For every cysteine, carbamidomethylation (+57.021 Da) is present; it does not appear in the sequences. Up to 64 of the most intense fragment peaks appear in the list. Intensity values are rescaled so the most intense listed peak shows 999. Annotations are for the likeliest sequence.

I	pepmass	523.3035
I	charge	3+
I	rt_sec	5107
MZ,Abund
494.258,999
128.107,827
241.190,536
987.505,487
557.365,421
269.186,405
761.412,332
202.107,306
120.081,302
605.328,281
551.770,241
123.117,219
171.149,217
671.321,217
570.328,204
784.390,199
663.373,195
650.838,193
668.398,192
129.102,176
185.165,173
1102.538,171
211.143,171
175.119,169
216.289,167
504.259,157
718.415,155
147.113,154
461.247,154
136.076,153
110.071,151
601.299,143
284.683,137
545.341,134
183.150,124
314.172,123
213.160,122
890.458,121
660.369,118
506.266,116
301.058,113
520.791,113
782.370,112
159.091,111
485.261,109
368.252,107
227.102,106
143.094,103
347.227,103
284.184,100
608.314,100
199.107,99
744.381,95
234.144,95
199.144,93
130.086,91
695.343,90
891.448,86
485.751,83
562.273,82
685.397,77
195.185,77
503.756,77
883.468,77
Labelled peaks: none made
Peptide candidates: no peptide assigned

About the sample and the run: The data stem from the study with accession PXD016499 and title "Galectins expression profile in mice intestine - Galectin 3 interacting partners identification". In terms of species, the sample is from Mus musculus. Conditions of this sample: strain: C57BL/6; material: jejunum enterocytes. Protease for the digest: trypsin. These are HCD spectra.